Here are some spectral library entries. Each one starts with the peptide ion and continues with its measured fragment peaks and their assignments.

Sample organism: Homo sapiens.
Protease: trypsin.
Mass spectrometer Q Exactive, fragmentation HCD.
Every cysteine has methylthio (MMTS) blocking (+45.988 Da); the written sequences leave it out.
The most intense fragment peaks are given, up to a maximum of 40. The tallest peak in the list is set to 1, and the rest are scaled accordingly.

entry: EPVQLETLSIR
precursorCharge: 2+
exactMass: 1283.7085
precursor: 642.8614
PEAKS
• m=101.071 i=0.353 (immonium Q)
• m=110.072 i=0.431
• m=117.102 i=0.303
• m=120.081 i=0.340
• m=129.102 i=0.485
• m=130.086 i=0.176
• m=136.076 i=0.391
• m=147.113 i=0.327
• m=155.081 i=0.194
• m=169.133 i=0.211 (int PV-28)
• m=170.045 i=0.172
• m=171.149 i=0.937
• m=173.128 i=0.198 (int LS-28)
• m=175.119 i=0.649 (y1)
• m=181.097 i=0.450
• m=187.072 i=0.224
• m=197.129 i=0.266 (int PV)
• m=199.108 i=0.282 (a2)
• m=199.144 i=0.593
• m=201.123 i=0.317 (int LS)
• m=204.098 i=0.168
• m=209.092 i=0.517 (b2-18)
• m=213.087 i=0.188
• m=227.101 i=0.185 (b2)
• m=228.134 i=0.533 (int VQ)
• m=244.165 i=0.179
• m=280.166 i=0.301
• m=285.136 i=0.201
• m=325.187 i=0.486 (int PVQ)
• m=375.236 i=0.315 (y3)
• m=436.217 i=0.399 (b4-18)
• m=471.275 i=0.274 (y8-18^2)
• m=488.318 i=0.190 (y4)
• m=589.366 i=0.768 (y5)
• m=608.338 i=0.201
• m=718.409 i=1.000 (y6)
• m=831.493 i=0.996 (y7)
• m=942.527 i=0.362 (y8-17)
• m=959.549 i=0.492 (y8)
• m=1058.612 i=0.170 (y9)
ID confidence: 99%

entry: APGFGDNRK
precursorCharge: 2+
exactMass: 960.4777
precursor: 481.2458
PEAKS
• m=70.066 i=1.000 (immonium P)
• m=74.061 i=0.028
• m=84.044 i=0.028
• m=84.081 i=0.110 (immonium K-17)
• m=86.097 i=0.104
• m=120.081 i=0.135 (immonium F)
• m=129.102 i=0.124 (y1-18)
• m=141.102 i=0.428 (a2)
• m=147.113 i=0.040 (y1)
• m=155.082 i=0.256 (int PG)
• m=157.134 i=0.033
• m=169.097 i=0.178 (b2)
• m=177.102 i=0.087
• m=208.108 i=0.040 (b3-18)
• m=223.064 i=0.120
• m=224.063 i=0.040
• m=225.043 i=0.043
• m=226.119 i=0.034 (b3)
• m=234.144 i=0.030
• m=267.115 i=0.151
• m=269.110 i=0.030
• m=289.161 i=0.126
• m=299.061 i=0.133
• m=302.152 i=0.036
• m=381.680 i=0.045
• m=417.256 i=0.257 (y3)
• m=445.727 i=0.225 (y8^2)
• m=461.208 i=0.038
• m=589.302 i=0.207 (y5)
• m=665.297 i=0.089
• m=736.373 i=0.052 (y6)
• m=793.392 i=0.189 (y7)
ID confidence: 99%

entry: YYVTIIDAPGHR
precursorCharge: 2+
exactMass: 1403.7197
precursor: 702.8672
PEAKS
• m=110.072 i=0.080 (immonium H)
• m=120.081 i=0.035
• m=129.102 i=0.079
• m=130.086 i=0.029
• m=136.075 i=0.925 (immonium Y)
• m=147.113 i=0.033
• m=158.092 i=0.029 (y1-17)
• m=173.128 i=0.045 (int VT-28)
• m=175.119 i=0.219 (y1)
• m=183.112 i=0.030 (int VT-18)
• m=187.144 i=0.100 (int TI-28)
• m=201.123 i=0.097 (int VT)
• m=215.139 i=0.084 (int TI)
• m=235.145 i=0.050 (int YV-28)
• m=263.137 i=0.046 (int YV)
• m=292.140 i=0.025 (int PGH)
• m=296.196 i=0.081
• m=299.138 i=1.000 (a2)
• m=327.133 i=0.497 (b2)
• m=346.175 i=0.081 (int YVT-18)
• m=360.191 i=0.034
• m=363.177 i=0.025 (int APGH)
• m=364.185 i=0.039 (int YVT)
• m=406.220 i=0.044
• m=426.203 i=0.043 (b3)
• m=449.225 i=0.098 (y4-17)
• m=466.252 i=0.193 (y4)
• m=477.258 i=0.026
• m=509.238 i=0.122 (b4-18)
• m=519.278 i=0.056
• m=520.263 i=0.070 (y5-17)
• m=527.250 i=0.030 (b4)
• m=537.288 i=0.830 (y5)
• m=635.289 i=0.032 (y6-17)
• m=652.316 i=0.247 (y6)
• m=748.374 i=0.027 (y7-17)
• m=765.399 i=0.351 (y7)
• m=878.484 i=0.175 (y8)
• m=979.530 i=0.271 (y9)
• m=1078.594 i=0.114 (y10)
ID confidence: 99%